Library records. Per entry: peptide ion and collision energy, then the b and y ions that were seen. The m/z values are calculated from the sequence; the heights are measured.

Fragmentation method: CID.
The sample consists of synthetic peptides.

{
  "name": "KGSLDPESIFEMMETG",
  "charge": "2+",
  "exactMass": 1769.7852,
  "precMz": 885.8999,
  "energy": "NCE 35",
  "Mz": [273.156, 306.130, 386.240, 437.170, 464.243, 501.267, 537.777, 568.211, 598.320, 602.298, 667.818, 697.253, 727.362, 733.339, 797.860, 814.394, 844.322, 848.384, 927.478, 957.406, 1044.438, 1074.547, 1173.480, 1203.589, 1270.533, 1334.630, 1385.560, 1465.670, 1498.644, 1585.676, 1594.713],
  "ab": [0.2, 2.1, 2.6, 7.0, 0.5, 22.2, 2.7, 6.7, 1.3, 11.0, 39.6, 12.2, 9.3, 26.4, 100.0, 6.6, 21.7, 86.1, 42.9, 2.7, 2.3, 21.6, 0.8, 30.7, 17.6, 34.5, 1.9, 25.0, 0.2, 0.2, 6.4],
  "annotation": ["b3", "y3", "b4", "y4", "b9^2", "b5", "b10^2", "y5", "b6", "b11^2", "b12^2", "y6", "b7", "b13^2", "b14^2", "b8", "y7", "b15^2", "b9", "y8", "y9", "b10", "y10", "b11", "y11", "b12", "y12", "b13", "y13", "y14", "b14"]
}

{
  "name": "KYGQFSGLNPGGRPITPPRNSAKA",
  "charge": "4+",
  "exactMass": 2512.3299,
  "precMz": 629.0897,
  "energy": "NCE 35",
  "Mz": [216.126, 218.150, 239.126, 289.187, 292.166, 349.187, 352.205, 356.177, 372.212, 376.219, 384.556, 384.687, 420.738, 436.590, 441.229, 455.597, 471.262, 477.246, 487.253, 490.262, 498.251, 506.955, 524.948, 544.969, 546.777, 575.288, 576.330, 582.664, 601.671, 623.332, 624.314, 646.363, 654.381, 675.366, 679.704, 681.849, 682.891, 711.346, 711.402, 713.380, 722.391, 730.376, 741.398, 742.391, 743.416, 759.929, 766.070, 768.367, 786.918, 795.752, 808.768, 816.950, 837.442, 840.469, 873.492, 881.452, 902.003, 934.494, 941.516, 945.519, 995.495, 1012.545, 1019.053, 1054.600, 1069.566, 1083.082, 1092.547, 1111.593, 1113.082, 1148.601, 1149.569, 1151.653],
  "ab": [0.1, 0.8, 0.4, 0.4, 1.7, 2.4, 0.1, 0.5, 1.4, 3.6, 0.7, 0.7, 2.3, 0.4, 0.9, 0.3, 1.3, 18.2, 0.9, 1.7, 2.7, 33.1, 0.9, 8.3, 1.0, 2.5, 2.8, 1.2, 3.6, 0.7, 0.3, 0.5, 2.5, 1.8, 7.5, 1.7, 3.1, 11.9, 11.9, 1.5, 2.8, 2.2, 7.4, 6.5, 4.7, 100.0, 30.7, 13.6, 1.8, 20.9, 28.0, 24.8, 4.0, 3.9, 2.7, 13.9, 12.5, 0.4, 1.0, 10.7, 9.4, 0.6, 11.3, 0.2, 0.3, 0.2, 0.1, 0.4, 0.2, 0.3, 0.2, 0.6],
  "annotation": ["y6^3", "y2", "b4^2", "y3", "b2", "b3", "y10^3", "b6^2", "y7^2", "y4", "y11^3", "b7^2", "y8^2", "y12^3", "b8^2", "y13^3", "y9^2", "b4", "b14^3", "y5", "b9^2", "y15^3", "b15^3", "y16^3", "b10^2", "b11^2", "y11^2", "y17^3", "y18^3", "b18^3", "b5", "y6", "y12^2", "b19^3", "y20^3", "b13^2", "y13^2", "b6", "y14^2", "b20^3", "y21^3", "b14^2", "y22^3", "b21^3", "y7", "y15^2", "b22^3", "b7", "b15^2", "y23^3", "b23^3", "y16^2", "b16^2", "y8", "y17^2", "b8", "y18^2", "b18^2", "y9", "y19^2", "b9", "b19^2", "y20^2", "y10", "b20^2", "y21^2", "b10", "y22^2", "b21^2", "b22^2", "b11", "y11"]
}

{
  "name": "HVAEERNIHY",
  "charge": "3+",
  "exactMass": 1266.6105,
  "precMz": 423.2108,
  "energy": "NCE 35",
  "Mz": [119.071, 182.081, 216.616, 237.135, 273.637, 308.172, 319.140, 351.688, 361.683, 416.209, 432.224, 437.214, 475.246, 480.730, 516.249, 543.776, 546.267, 565.783, 566.257, 702.368, 831.411, 836.401, 949.485, 960.453],
  "ab": [0.3, 26.7, 0.1, 43.8, 0.2, 4.6, 11.8, 12.4, 4.6, 95.7, 1.6, 50.2, 100.0, 2.8, 79.2, 93.3, 2.3, 64.6, 64.6, 0.5, 0.5, 1.3, 8.8, 0.2],
  "annotation": ["b2^2", "y1", "y3^2", "b2", "y4^2", "b3", "y2", "y5^2", "b6^2", "y6^2", "y3", "b4", "b8^2", "y7^2", "y8^2", "b9^2", "y4", "y9^2", "b5", "y5", "y6", "b7", "b8", "y7"]
}

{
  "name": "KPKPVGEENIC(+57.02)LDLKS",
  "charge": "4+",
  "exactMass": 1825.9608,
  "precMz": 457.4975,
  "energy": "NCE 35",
  "Mz": [151.106, 184.129, 203.136, 226.155, 231.632, 234.145, 246.150, 288.174, 289.164, 304.200, 327.178, 347.229, 354.250, 364.873, 368.189, 368.721, 418.217, 424.731, 433.243, 451.303, 462.256, 481.752, 490.264, 494.254, 531.948, 546.274, 546.806, 550.371, 575.340, 607.393, 610.795, 626.821, 639.306, 683.363, 735.371, 736.435, 737.366, 740.877, 797.419, 801.414, 848.455, 865.478, 979.521],
  "ab": [0.1, 0.2, 0.4, 0.5, 1.3, 3.0, 0.3, 3.9, 0.4, 0.1, 1.7, 5.8, 0.4, 14.1, 10.1, 5.1, 26.2, 5.4, 1.1, 8.5, 3.7, 2.4, 37.5, 4.0, 3.7, 1.0, 32.8, 0.7, 100.0, 0.8, 0.3, 15.4, 0.1, 1.0, 13.7, 6.5, 1.1, 4.3, 18.8, 0.3, 0.1, 0.1, 0.1],
  "annotation": ["b4^3", "b5^3", "b6^3", "b2", "y4^2", "y2", "b7^3", "y5^2", "b8^3", "b6^2", "b9^3", "y3", "b3", "b10^3", "y6^2", "b7^2", "b11^3", "y7^2", "b8^2", "b4", "y4", "y8^2", "b9^2", "b13^3", "b14^3", "y9^2", "b10^2", "b5", "y5", "b6", "y10^2", "b11^2", "y11^2", "b12^2", "y6", "b7", "y13^2", "b13^2", "b14^2", "y14^2", "y7", "b8", "b9"]
}

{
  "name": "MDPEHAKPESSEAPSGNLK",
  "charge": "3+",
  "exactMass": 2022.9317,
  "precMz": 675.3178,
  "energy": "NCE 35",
  "Mz": [216.134, 247.075, 260.197, 308.177, 341.137, 343.695, 344.127, 374.240, 405.184, 408.217, 431.261, 473.170, 495.249, 518.232, 518.293, 559.770, 561.748, 605.264, 608.296, 610.229, 615.346, 669.785, 681.266, 686.383, 705.304, 707.862, 753.830, 776.392, 797.346, 809.361, 815.426, 825.857, 840.913, 882.878, 889.439, 902.458, 906.414, 939.420, 946.953, 989.490, 1035.456, 1118.532, 1122.488, 1209.521, 1215.585, 1338.563, 1343.680, 1409.600, 1414.717],
  "ab": [0.3, 4.7, 1.1, 6.2, 0.4, 2.2, 2.4, 0.7, 0.4, 0.5, 2.0, 5.8, 2.0, 30.7, 30.7, 4.2, 6.5, 8.3, 40.2, 11.5, 94.3, 0.8, 7.7, 37.6, 54.4, 19.9, 2.9, 36.0, 5.3, 10.6, 13.9, 4.3, 11.8, 10.4, 100.0, 12.6, 1.4, 9.2, 16.2, 15.8, 2.9, 3.0, 1.1, 0.6, 8.9, 0.9, 0.5, 1.5, 0.7],
  "annotation": ["y4^2", "b2", "y2", "y6^2", "b6^2", "y7^2", "b3", "y3", "b7^2", "y8^2", "y4", "b4", "y10^2", "b9^2", "y5", "y11^2", "b10^2", "b11^2", "y12^2", "b5", "y6", "b12^2", "b6", "y7", "b13^2", "y14^2", "b14^2", "y15^2", "b15^2", "b7", "y8", "b16^2", "y16^2", "b17^2", "y17^2", "y9", "b8", "b18^2", "y18^2", "y10", "b9", "y11", "b10", "b11", "y12", "b12", "y13", "b13", "y14"]
}

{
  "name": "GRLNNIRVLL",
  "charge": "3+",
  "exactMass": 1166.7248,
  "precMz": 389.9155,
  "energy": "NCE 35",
  "Mz": [132.102, 214.130, 221.132, 245.186, 307.223, 334.696, 344.254, 364.245, 412.746, 421.266, 441.257, 462.280, 477.808, 500.355, 518.822, 555.300, 613.440, 668.384, 727.482],
  "ab": [6.1, 0.2, 0.2, 2.4, 0.7, 22.1, 1.8, 0.9, 8.2, 0.1, 0.9, 16.1, 0.2, 35.8, 100.0, 4.7, 1.9, 0.1, 0.1],
  "annotation": ["y1", "b2", "b4^2", "y2", "y5^2", "b6^2", "y3", "y6^2", "b7^2", "y7^2", "b4", "b8^2", "y8^2", "y4", "b9^2", "b5", "y5", "b6", "y6"]
}

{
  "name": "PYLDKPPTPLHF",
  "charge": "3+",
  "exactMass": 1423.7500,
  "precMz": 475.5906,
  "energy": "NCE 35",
  "Mz": [152.076, 166.086, 208.618, 257.145, 261.123, 303.145, 307.668, 309.168, 356.195, 357.695, 374.207, 404.721, 406.221, 416.229, 456.745, 468.769, 489.234, 505.271, 513.282, 526.282, 561.813, 582.824, 614.330, 617.329, 630.343, 664.356, 711.382, 714.382, 808.435, 811.435, 912.483, 936.530, 1009.535, 1051.557, 1122.619, 1164.641],
  "ab": [0.2, 26.0, 0.6, 1.7, 40.4, 9.6, 0.3, 0.7, 4.6, 12.4, 12.5, 71.5, 5.4, 1.8, 14.9, 4.5, 14.0, 2.5, 20.6, 11.1, 17.3, 100.0, 4.4, 18.3, 58.4, 76.6, 15.1, 0.9, 40.1, 0.2, 1.0, 1.6, 0.2, 2.2, 0.6, 0.1],
  "annotation": ["y2^2", "y1", "y3^2", "y4^2", "b2", "y2", "y5^2", "b5^2", "y6^2", "b6^2", "b3", "y7^2", "b7^2", "y3", "b8^2", "y8^2", "b4", "b9^2", "y4", "y9^2", "b10^2", "y10^2", "y5", "b5", "b11^2", "y11^2", "y6", "b6", "y7", "b7", "b8", "y8", "b9", "y9", "b10", "y10"]
}

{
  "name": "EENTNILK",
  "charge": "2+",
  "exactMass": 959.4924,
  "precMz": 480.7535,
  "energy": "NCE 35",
  "Mz": [147.113, 244.166, 259.092, 260.197, 351.711, 373.135, 373.281, 416.232, 474.183, 487.324, 588.226, 588.372, 701.310, 702.414, 814.394, 831.457],
  "ab": [46.0, 0.4, 7.8, 86.6, 27.2, 45.2, 45.2, 3.8, 0.5, 100.0, 39.4, 39.4, 3.2, 49.5, 6.5, 14.5],
  "annotation": ["y1", "y4^2", "b2", "y2", "y6^2", "b3", "y3", "y7^2", "b4", "y4", "b5", "y5", "b6", "y6", "b7", "y7"]
}

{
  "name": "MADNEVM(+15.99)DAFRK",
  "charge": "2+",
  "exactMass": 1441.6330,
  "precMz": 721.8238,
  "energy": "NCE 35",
  "Mz": [203.085, 303.214, 318.112, 392.195, 432.155, 441.729, 450.282, 506.250, 521.319, 561.197, 563.271, 620.785, 636.346, 648.771, 656.304, 660.266, 783.382, 807.301, 882.450, 922.328, 993.365, 1011.493, 1125.536, 1140.434, 1240.563, 1296.535, 1311.600],
  "ab": [0.2, 9.1, 4.1, 1.1, 6.8, 2.5, 12.1, 2.6, 68.6, 19.0, 100.0, 47.2, 25.0, 14.1, 44.4, 15.3, 37.7, 3.8, 42.0, 27.8, 7.1, 12.7, 7.6, 3.4, 7.4, 14.0, 1.9],
  "annotation": ["b2", "y2", "b3", "y6^2", "b4", "y7^2", "y3", "y8^2", "y4", "b5", "y9^2", "y10^2", "y5", "b11^2", "y11^2", "b6", "y6", "b7", "y7", "b8", "b9", "y8", "y9", "b10", "y10", "b11", "y11"]
}

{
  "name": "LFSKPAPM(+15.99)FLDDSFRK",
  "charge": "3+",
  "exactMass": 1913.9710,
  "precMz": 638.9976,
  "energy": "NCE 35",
  "Mz": [225.645, 261.160, 269.161, 287.173, 303.214, 326.674, 348.192, 371.218, 384.188, 440.730, 444.736, 450.282, 476.287, 514.264, 518.270, 537.314, 573.340, 574.812, 587.782, 636.308, 644.377, 652.341, 671.827, 689.839, 720.353, 733.355, 741.429, 767.368, 784.401, 806.889, 827.917, 880.452, 884.940, 888.465, 901.451, 1027.521, 1035.533, 1148.617, 1174.556, 1263.644, 1271.609, 1342.646, 1378.671, 1439.699],
  "ab": [0.4, 8.0, 4.3, 0.1, 1.2, 5.9, 6.2, 1.3, 2.8, 5.6, 4.3, 4.3, 4.9, 6.1, 6.8, 12.8, 3.3, 2.8, 4.4, 0.2, 1.3, 11.9, 3.6, 1.8, 100.0, 3.7, 5.6, 23.3, 12.9, 2.1, 91.4, 8.1, 6.8, 6.1, 16.3, 8.7, 4.2, 2.5, 0.7, 1.5, 1.8, 0.2, 1.1, 0.5],
  "annotation": ["y3^2", "b2", "y4^2", "b5^2", "y2", "y5^2", "b3", "b7^2", "y6^2", "y7^2", "b8^2", "y3", "b4", "y8^2", "b9^2", "y4", "b5", "b10^2", "y9^2", "y10^2", "b6", "y5", "y11^2", "b12^2", "y12^2", "b13^2", "b7", "y6", "y13^2", "b14^2", "y14^2", "y7", "b15^2", "b8", "y15^2", "y8", "b9", "b10", "y9", "b11", "y10", "y11", "b12", "y12"]
}

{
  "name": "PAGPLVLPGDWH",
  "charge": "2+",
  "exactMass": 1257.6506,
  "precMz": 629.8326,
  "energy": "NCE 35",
  "Mz": [226.119, 323.171, 342.156, 412.208, 436.255, 457.183, 514.204, 517.277, 535.324, 545.788, 581.306, 611.257, 648.408, 724.341, 745.461, 802.482, 823.410, 917.509, 936.494, 1033.547, 1090.568, 1103.588, 1161.605],
  "ab": [4.4, 1.0, 31.3, 0.2, 14.4, 2.1, 4.7, 7.0, 65.7, 10.0, 2.0, 100.0, 56.0, 77.6, 2.8, 0.9, 16.3, 47.9, 2.2, 9.7, 12.0, 12.0, 1.9],
  "annotation": ["b3", "b4", "y2", "y7^2", "b5", "y3", "y4", "y9^2", "b6", "y10^2", "y11^2", "y5", "b7", "y6", "b8", "b9", "y7", "b10", "y8", "y9", "y10", "b11", "y11"]
}

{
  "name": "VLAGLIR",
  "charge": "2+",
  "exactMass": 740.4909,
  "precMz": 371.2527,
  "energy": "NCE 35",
  "Mz": [175.119, 213.160, 265.176, 284.197, 288.203, 321.719, 341.218, 401.287, 454.302, 458.309, 529.346, 567.386, 642.430],
  "ab": [0.8, 40.5, 0.5, 6.4, 2.6, 1.1, 0.8, 1.3, 1.9, 11.1, 100.0, 0.8, 3.0],
  "annotation": ["y1", "b2", "y5^2", "b3", "y2", "y6^2", "b4", "y3", "b5", "y4", "y5", "b6", "y6"]
}

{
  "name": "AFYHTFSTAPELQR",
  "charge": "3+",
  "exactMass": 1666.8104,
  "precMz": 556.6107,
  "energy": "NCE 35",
  "Mz": [175.119, 219.113, 260.121, 273.156, 303.178, 321.682, 357.201, 382.176, 384.179, 407.725, 416.262, 427.695, 451.241, 478.219, 513.738, 519.235, 524.775, 575.299, 620.283, 626.785, 642.357, 683.327, 713.394, 725.360, 747.357, 767.351, 814.442, 854.383, 901.474, 955.431, 1026.468, 1252.563],
  "ab": [2.2, 0.6, 0.1, 0.1, 1.9, 69.4, 7.6, 1.0, 1.4, 1.7, 8.3, 1.3, 1.6, 5.6, 47.7, 0.9, 1.1, 0.2, 0.3, 2.1, 100.0, 3.1, 5.2, 4.3, 2.1, 1.6, 0.9, 1.7, 0.6, 5.8, 18.0, 0.1],
  "annotation": ["y1", "b2", "b4^2", "y4^2", "y2", "y5^2", "y6^2", "b3", "b6^2", "y7^2", "y3", "b7^2", "y8^2", "b8^2", "b9^2", "b4", "y9^2", "y10^2", "b5", "b11^2", "y5", "b12^2", "y6", "y12^2", "b13^2", "b6", "y7", "b7", "y8", "b8", "b9", "b11"]
}

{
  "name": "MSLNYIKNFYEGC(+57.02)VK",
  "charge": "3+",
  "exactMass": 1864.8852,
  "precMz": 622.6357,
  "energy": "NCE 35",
  "Mz": [219.080, 232.120, 246.181, 296.642, 332.164, 378.173, 406.212, 425.728, 446.207, 451.707, 463.233, 482.750, 508.729, 556.284, 572.776, 592.276, 609.270, 629.318, 637.816, 702.337, 710.850, 722.354, 730.848, 755.339, 767.872, 810.863, 824.414, 850.449, 860.397, 867.930, 902.408, 964.492, 1016.451, 1111.560, 1257.630, 1274.624],
  "ab": [6.9, 1.1, 2.0, 3.0, 3.9, 10.3, 4.5, 4.6, 9.3, 7.5, 42.1, 5.6, 17.3, 26.0, 30.0, 100.0, 11.5, 6.9, 9.3, 16.5, 17.9, 15.6, 6.1, 51.5, 67.1, 9.1, 92.5, 9.8, 15.9, 89.3, 6.2, 6.9, 17.1, 9.9, 0.8, 1.2],
  "annotation": ["b2", "y4^2", "y2", "y5^2", "b3", "y6^2", "y3", "b7^2", "b4", "y7^2", "y4", "b8^2", "y8^2", "b9^2", "y9^2", "y5", "b5", "y10^2", "b10^2", "b11^2", "y11^2", "b6", "b12^2", "y6", "y12^2", "b13^2", "y13^2", "b7", "b14^2", "y14^2", "y7", "b8", "y8", "b9", "y10", "b10"]
}